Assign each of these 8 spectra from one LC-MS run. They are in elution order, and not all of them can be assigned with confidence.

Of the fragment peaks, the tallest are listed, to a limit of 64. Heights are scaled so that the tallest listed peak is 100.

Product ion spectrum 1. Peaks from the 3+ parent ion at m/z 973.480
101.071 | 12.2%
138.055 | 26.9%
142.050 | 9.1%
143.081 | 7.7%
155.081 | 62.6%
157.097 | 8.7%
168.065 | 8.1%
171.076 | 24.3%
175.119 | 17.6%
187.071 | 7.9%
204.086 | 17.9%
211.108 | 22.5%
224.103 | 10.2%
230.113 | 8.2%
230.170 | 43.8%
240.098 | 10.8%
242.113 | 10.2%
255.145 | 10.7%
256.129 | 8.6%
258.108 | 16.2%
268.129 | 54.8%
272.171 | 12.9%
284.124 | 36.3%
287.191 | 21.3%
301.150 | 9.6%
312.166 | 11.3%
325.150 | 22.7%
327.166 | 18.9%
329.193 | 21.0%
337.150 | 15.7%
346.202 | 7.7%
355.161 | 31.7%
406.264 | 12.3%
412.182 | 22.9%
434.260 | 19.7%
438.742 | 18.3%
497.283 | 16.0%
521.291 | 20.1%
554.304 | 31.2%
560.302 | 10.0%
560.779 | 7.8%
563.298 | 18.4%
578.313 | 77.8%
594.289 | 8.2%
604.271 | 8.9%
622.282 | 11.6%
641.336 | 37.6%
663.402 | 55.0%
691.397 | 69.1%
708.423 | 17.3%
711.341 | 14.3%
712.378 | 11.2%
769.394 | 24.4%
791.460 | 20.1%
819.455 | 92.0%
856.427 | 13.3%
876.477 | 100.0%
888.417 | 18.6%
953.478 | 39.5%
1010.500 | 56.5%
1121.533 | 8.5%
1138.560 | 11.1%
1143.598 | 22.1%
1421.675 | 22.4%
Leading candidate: (+229.16)-GFSGLQGPP(+15.99)GPP(+15.99)GSPGEQGPSGASGPAGPR
Reliability: 65%
Competing matches: none of these, 35%
Peak assignments: immonium Q 101.071; int. P(+15.99)G-CO 143.081; int. GP 155.081; int. P(+15.99)G 171.076; y1 175.119; int. GE 187.071; int. PP(+15.99) 211.108; int. GSP-H2O 224.103; int. EQ-CO 230.113; whole tag 230.170; int. EQ-H2O 240.098; int. GSP 242.113; y2-NH3 255.145; int. EQ 258.108; int. GPP(+15.99) 268.129; y2 272.171; int. PGE 284.124; b1 287.191; y3-NH3 312.166; int. GPP(+15.99)G 325.150; y3 329.193; int. PP(+15.99)GS 355.161; a2 406.264; int. PGEQ 412.182; b2 434.260; y5 497.283; b3 521.291; y6 554.304; b4-H2O 560.302; y13-H2O²⁺ 560.779; b4 578.313; y7 641.336; a5 663.402; b5 691.397; y16²⁺ 711.341; y8 712.378; y9 769.394; a6 791.460; b6 819.455; y10 856.427; b7 876.477; y20²⁺ 888.417; y11 953.478; y12 1010.500; y13-NH3 1121.533; y13 1138.560; b10 1143.598; y16 1421.675

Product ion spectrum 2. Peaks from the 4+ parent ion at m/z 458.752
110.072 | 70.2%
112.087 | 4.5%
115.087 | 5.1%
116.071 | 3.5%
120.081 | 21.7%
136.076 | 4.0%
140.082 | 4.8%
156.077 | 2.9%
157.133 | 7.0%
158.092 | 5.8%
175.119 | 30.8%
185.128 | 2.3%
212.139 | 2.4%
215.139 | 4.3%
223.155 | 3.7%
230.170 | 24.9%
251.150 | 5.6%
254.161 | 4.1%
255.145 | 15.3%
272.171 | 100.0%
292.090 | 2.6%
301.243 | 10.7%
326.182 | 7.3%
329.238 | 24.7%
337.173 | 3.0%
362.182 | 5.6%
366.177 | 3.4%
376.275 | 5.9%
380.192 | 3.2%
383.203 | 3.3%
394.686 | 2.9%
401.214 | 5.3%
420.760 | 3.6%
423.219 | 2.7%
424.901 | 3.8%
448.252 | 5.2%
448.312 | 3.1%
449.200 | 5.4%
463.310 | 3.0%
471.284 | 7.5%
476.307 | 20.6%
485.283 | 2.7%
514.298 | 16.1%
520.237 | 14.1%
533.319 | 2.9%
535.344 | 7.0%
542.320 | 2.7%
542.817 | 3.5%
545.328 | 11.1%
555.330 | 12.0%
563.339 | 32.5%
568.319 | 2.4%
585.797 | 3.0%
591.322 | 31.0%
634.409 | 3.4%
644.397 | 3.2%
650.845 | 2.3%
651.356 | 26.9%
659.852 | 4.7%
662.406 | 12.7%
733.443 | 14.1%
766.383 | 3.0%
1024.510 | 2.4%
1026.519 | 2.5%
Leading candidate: (+229.16)-VFSVAITPDHLEPR + a sodium ion in place of a proton (+21.982 Da) (site open)
Reliability: 90%
Competing matches: none close
Organism: Homo sapiens
Peak assignments: immonium H 110.072; immonium R-NH3 112.087; immonium F 120.081; int. AI-CO 157.133; y1-NH3 158.092; y1 175.119; int. AI 185.128; int. IT 215.139; int. HL-CO 223.155; whole tag 230.170; int. HL 251.150; y2-H2O 254.161; y2-NH3 255.145; y2 272.171; a1 301.243; y5²⁺ 326.182; b1 329.238; int. HLE-H2O 362.182; int. HLE 380.192; y3-H2O 383.203; y6²⁺ 394.686; y3 401.214; a2 448.312; int. ITPD(+21.98) 449.200; b2 476.307; y4 514.298; a3 535.344; b3-H2O 545.328; b3 563.339; y10²⁺ 585.797; a4 634.409; b4-H2O 644.397; b10-H2O²⁺ 650.845; y5 651.356; b10²⁺ 659.852; b4 662.406; b5 733.443

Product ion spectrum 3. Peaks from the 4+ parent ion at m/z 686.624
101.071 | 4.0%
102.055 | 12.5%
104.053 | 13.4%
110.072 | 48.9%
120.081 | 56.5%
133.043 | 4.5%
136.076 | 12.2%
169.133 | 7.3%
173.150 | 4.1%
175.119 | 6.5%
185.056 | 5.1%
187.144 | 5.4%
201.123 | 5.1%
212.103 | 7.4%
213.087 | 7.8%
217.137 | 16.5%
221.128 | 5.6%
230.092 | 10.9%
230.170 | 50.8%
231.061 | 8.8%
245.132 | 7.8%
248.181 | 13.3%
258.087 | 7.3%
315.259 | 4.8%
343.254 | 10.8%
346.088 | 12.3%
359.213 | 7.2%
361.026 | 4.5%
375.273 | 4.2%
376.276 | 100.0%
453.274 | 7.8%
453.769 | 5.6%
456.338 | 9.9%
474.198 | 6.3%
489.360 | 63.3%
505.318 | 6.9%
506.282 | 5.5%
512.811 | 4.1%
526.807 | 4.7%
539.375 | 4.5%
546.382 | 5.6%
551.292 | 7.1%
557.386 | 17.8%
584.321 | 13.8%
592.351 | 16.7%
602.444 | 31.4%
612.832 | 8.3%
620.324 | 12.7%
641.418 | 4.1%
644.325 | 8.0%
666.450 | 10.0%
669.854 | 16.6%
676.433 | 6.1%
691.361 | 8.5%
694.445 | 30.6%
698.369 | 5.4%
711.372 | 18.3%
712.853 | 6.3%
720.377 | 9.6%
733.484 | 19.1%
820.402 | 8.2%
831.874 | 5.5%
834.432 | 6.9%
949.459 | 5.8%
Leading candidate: (+229.16)-IITHPNFN(+0.98)GNTLDN(+0.98)DIMLIK(+229.16)
Reliability: 95%
Competing matches: none close
Organism: Sus scrofa
Residues whose order the peaks leave open: P5-N6, L12-D13, N14-D15
Peak assignments: immonium M 104.053; immonium H 110.072; immonium F 120.081; int. PN 212.103; int. IM-CO 217.137; whole tag 230.170; int. DN(+0.98) 231.061; int. IM 245.132; a1 315.259; b1 343.254; int. DN(+0.98)D 346.088; y1 376.276; b6²⁺ 453.274; b2 456.338; int. PNFN(+0.98) 474.198; y2 489.360; b7²⁺ 526.807; b3-H2O 539.375; b3 557.386; b8²⁺ 584.321; y3 602.444; b9²⁺ 612.832; a4 666.450; b10²⁺ 669.854; b4-H2O 676.433; b4 694.445; b11-H2O²⁺ 711.372; b11²⁺ 720.377; y4 733.484; b13²⁺ 834.432; b15²⁺ 949.459

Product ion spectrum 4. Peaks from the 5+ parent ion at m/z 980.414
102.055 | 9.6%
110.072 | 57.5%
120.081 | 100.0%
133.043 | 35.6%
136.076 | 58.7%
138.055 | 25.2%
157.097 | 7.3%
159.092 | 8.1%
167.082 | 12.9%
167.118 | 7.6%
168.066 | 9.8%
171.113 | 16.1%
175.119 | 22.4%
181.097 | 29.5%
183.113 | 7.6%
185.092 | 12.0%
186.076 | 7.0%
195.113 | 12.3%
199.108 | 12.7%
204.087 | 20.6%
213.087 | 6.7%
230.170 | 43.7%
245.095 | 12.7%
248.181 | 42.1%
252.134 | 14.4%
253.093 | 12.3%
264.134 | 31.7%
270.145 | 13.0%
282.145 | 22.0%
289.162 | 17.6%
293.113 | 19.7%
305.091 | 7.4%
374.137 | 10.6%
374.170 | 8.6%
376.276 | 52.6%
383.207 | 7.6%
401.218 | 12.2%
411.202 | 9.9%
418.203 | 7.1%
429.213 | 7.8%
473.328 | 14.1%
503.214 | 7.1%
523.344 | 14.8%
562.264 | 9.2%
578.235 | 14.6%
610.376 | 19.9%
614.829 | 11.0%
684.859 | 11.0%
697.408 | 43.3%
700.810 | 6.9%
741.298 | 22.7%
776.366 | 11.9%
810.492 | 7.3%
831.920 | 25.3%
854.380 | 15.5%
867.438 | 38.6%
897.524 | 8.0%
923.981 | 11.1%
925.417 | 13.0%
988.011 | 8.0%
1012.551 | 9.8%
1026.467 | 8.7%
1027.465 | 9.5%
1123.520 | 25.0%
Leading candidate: (+229.16)-Q(+0.98)VYEVHDSDDWTIHDFEC(+57.02)PM(+15.99)EC(+57.02)FC(+57.02)PPSFPTALYC(+57.02)ENR
Reliability: 35%
Competing matches: (+229.16)-QVYEVHDSDDWTIHDFEC(+57.02)PM(+15.99)EC(+57.02)FC(+57.02)PPSFPTALYC(+57.02)ENR picked at isotope +1, 30%; (+229.16)-QVYEVHDSDDWTIHDFEC(+57.02)P(+15.99)MEC(+57.02)FC(+57.02)PPSFPTALYC(+57.02)ENR picked at isotope +1, 10%; none of these, 25%
Peak assignments, assuming the first: immonium E 102.055; immonium H 110.072; immonium F 120.081; immonium C(cam) 133.043; immonium Y 136.076; immonium W 159.092; y1 175.119; whole tag 230.170; int. PTA-H2O 252.134; int. PPS-H2O 264.134; int. PTA 270.145; int. PPS 282.145; y2 289.162; int. PM(+15.99)E 374.137; int. WTI-H2O 383.207; int. WTI 401.218; y3 418.203; int. PPSF 429.213; y9²⁺ 562.264; y4 578.235; b10-H2O²⁺ 700.810; y5 741.298; y13²⁺ 776.366; y6 854.380; y7 925.417; y8 1026.467; y8 isotope 1027.465; y9 1123.520

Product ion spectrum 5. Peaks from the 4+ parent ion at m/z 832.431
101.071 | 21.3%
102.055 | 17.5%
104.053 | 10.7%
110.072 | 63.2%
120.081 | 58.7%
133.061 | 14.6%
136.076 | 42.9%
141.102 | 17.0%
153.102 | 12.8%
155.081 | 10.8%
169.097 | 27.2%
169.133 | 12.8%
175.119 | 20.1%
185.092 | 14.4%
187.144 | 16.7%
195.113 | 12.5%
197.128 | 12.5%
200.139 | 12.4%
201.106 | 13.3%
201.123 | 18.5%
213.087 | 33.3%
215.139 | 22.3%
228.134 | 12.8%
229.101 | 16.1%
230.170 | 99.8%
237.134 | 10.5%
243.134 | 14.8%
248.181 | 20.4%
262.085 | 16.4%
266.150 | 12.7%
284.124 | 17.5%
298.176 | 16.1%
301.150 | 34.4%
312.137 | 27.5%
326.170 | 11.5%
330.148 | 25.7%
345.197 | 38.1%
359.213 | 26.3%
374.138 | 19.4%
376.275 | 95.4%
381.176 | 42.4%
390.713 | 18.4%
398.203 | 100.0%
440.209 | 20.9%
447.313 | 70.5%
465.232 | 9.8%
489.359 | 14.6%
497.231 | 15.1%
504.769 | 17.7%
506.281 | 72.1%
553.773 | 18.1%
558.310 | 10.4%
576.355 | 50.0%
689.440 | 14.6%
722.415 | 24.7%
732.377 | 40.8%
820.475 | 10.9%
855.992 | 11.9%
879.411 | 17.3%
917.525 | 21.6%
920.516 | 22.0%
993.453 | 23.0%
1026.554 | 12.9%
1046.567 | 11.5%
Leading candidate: (+229.16)-EFPEM(+15.99)NLESVTPMTLTTLEGGNLEAK(+229.16) picked at isotope +1
Reliability: 90%
Competing matches: none close
Organism: Homo sapiens
Residues whose order the peaks leave open: P3-E4, L7-L18, G20-N22
Peak assignments: immonium E 102.055; immonium M 104.053; immonium F 120.081; whole tag 230.170; int. VTP 298.176; int. TPM-H2O 312.137; int. TPM 330.148; b1 359.213; int. PEM(+15.99) 374.138; y1 376.275; y2 447.313; b2 506.281; y3 576.355; y4 689.440; b4 732.377; b5 879.411; y7 917.525; b6 993.453; y8 1046.567

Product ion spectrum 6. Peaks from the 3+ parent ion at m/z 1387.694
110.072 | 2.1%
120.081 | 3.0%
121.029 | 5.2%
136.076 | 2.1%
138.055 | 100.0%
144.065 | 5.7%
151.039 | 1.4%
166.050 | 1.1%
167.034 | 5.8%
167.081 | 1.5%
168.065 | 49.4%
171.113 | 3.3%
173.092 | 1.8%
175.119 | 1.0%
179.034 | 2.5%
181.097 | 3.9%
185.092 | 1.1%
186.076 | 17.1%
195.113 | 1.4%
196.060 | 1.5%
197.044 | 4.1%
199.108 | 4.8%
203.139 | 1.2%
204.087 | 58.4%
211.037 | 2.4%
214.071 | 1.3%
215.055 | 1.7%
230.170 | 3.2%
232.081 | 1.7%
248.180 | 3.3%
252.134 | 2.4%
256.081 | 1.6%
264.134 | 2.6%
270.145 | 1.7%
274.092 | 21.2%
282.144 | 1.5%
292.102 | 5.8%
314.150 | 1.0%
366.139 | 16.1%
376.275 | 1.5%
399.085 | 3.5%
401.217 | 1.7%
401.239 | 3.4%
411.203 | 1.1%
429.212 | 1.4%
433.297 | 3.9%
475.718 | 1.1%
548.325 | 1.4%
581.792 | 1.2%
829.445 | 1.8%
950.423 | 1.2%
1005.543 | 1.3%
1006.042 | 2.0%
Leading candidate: (+229.16)-SAMC(+57.02)AEAIVAGLSVETLEGTTLEVGC(+57.02)SGDM(+15.99)LTIN(+0.98)GK(+229.16) picked at isotope +1
Reliability: 55%
Competing matches: (+229.16)-SAMC(+57.02)AEAIVAGLSVETLEGTTLEVGC(+57.02)SGDM(+15.99)LTINGK(+229.16) picked at isotope +2, 5%; none of these, 40%
Peak assignments, assuming the first: whole tag 230.170; y1 376.275; y2 433.297; y3 548.325; b7 950.423; y7-NH3 1005.543

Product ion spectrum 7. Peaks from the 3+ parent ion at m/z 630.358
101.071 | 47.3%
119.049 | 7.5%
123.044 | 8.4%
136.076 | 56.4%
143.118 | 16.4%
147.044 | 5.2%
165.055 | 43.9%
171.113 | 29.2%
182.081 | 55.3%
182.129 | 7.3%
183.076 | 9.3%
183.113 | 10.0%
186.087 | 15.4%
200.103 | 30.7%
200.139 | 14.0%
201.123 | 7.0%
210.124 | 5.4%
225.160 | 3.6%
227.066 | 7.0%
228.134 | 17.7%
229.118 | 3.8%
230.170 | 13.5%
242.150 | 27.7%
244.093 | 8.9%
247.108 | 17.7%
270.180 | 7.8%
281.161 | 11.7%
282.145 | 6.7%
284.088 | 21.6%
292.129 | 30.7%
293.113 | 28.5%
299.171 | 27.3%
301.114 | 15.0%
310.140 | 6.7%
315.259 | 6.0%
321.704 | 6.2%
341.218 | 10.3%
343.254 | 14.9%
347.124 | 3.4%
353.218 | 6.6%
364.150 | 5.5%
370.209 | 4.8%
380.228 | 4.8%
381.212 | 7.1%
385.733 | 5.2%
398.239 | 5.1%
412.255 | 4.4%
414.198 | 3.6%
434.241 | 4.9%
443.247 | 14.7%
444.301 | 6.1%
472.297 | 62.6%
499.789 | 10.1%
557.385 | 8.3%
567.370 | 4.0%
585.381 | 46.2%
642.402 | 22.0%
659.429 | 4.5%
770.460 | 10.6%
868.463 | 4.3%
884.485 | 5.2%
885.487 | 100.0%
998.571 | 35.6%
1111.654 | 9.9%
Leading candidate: (+229.16)-LEIGQDLIQVAVAQY
Reliability: 99%
Competing matches: none close
Organism: Homo sapiens
Specificity: one end was not made by the enzyme
Residues whose order the peaks leave open: Q9-A13
Peak assignments: immonium Q 101.071; immonium Y 136.076; int. IG-CO 143.118; int. IG 171.113; y1 182.081; int. GQ 186.087; int. AQ 200.103; int. QV-CO 200.139; int. DL-CO 201.123; int. QV 228.134; int. DL 229.118; whole tag 230.170; int. IQ 242.150; int. QD 244.093; int. VAV 270.180; y2-H2O 292.129; y2-NH3 293.113; int. IGQ 299.171; int. GQD 301.114; y2 310.140; a1 315.259; int. IQV 341.218; b1 343.254; y3-NH3 364.150; int. AVAQ 370.209; int. QVAV 398.239; int. IQVA 412.255; int. IGQD 414.198; a2 444.301; b2 472.297; a3 557.385; b3-H2O 567.370; b3 585.381; b4 642.402; b5 770.460; b6-NH3 868.463; b6 885.487; b7 998.571; b8 1111.654

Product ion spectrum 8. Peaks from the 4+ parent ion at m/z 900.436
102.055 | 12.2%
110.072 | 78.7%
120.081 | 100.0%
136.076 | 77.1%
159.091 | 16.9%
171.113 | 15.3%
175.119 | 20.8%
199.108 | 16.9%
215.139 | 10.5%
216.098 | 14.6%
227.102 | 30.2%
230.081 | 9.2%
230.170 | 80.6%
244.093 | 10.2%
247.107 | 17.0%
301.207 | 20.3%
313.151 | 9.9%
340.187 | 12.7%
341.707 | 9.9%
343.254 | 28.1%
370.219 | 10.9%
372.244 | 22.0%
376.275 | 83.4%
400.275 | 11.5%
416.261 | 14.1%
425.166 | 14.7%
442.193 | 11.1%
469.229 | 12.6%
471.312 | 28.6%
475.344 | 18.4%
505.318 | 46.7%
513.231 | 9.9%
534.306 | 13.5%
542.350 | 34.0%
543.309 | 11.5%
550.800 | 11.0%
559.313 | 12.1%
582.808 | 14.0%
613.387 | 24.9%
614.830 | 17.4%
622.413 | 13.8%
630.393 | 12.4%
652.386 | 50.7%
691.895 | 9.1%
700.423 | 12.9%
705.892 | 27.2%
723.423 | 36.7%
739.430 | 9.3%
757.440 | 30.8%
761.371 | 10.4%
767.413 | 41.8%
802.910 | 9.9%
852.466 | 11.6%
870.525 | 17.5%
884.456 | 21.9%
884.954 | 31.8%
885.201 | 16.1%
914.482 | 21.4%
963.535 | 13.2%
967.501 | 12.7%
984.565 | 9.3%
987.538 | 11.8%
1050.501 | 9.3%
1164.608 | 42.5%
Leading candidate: (+229.16)-LPPDDFLGSPELEVFC(+57.02)DMETSGGGWTIIQR picked at isotope +3
Reliability: 90%
Competing matches: none close
Organism: Homo sapiens
Residues whose order the peaks leave open: P2-D4, L7-S21, G22-W25, T26-I27, I28-Q29
Peak assignments: immonium E 102.055; immonium F 120.081; immonium W 159.091; y1 175.119; whole tag 230.170; int. PEL 340.187; b1 343.254; y3 416.261; int. PPDD 425.166; int. PELE 469.229; y5 630.393; b4 652.386; b5 767.413; b6 914.482; y9 987.538

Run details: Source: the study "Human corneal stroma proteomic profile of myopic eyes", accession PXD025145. Organism(s): Homo sapiens. Cross-sectional case-control study comparing the corneal stroma proteome of eyes with low versus high myopia, using lenticules removed during small incision lenticule extraction surgery. Nine eyes per group were pooled into three mixtures per group, labelled with TMT and analysed together in one multiplex split into fractions; key proteins were validated by PRM. Experimental condition: run type: fraction series; material: corneal stroma tissue (surgical lenticule); clinical group: myopia; tmt channels: low myopia (3 pools) and high myopia (3 pools); fraction: fraction 8. Digestion of the proteins employed trypsin. Fragment spectra were generated by HCD and measured on Q Exactive.